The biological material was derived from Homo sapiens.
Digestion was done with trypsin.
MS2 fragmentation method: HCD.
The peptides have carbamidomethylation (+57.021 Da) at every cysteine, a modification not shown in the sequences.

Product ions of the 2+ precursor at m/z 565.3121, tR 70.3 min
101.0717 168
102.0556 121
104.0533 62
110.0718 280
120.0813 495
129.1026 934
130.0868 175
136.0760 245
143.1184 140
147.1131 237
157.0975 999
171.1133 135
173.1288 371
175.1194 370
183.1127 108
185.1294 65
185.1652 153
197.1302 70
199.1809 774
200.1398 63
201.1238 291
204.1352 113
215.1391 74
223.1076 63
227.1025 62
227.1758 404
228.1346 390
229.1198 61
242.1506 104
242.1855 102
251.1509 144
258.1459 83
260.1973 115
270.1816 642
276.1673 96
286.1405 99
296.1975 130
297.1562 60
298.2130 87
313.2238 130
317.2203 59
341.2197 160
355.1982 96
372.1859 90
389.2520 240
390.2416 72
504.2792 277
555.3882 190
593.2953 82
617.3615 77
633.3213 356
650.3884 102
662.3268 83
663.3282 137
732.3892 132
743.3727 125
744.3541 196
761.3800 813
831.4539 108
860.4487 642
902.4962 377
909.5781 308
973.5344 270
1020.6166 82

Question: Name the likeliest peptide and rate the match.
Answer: [+43.0058]-LLVQEDLTR - near certain, 99%

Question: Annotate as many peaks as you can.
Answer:
175.1194 → y1
276.1673 → y2
389.2520 → y3
504.2792 → y4
633.3213 → y5
761.3800 → y6
860.4487 → y7
973.5344 → y8
157.0975 → b1
270.1816 → b2
743.3727 → y6-18
744.3541 → y6-17
372.1859 → y6-18^2
129.1026 → a1
242.1855 → a2
197.1302 → internal LT-18
200.1398 → internal VQ-28
201.1238 → internal DL-28
215.1391 → internal LT
228.1346 → internal VQ
229.1198 → internal DL
341.2197 → internal LVQ
101.0717 → Q immonium
102.0556 → E immonium

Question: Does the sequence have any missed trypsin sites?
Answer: No missed cleavages.

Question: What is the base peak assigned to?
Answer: The ion observed at m/z 157.0975 is b1. It represents the first residue (L), charge 1+.

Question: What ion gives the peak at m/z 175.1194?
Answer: m/z 175.1194 is assigned as y1, that is, the last residue (R), charge 1+.

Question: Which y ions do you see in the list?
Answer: y1, y2, y3, y4, y5, y6, y7 and y8.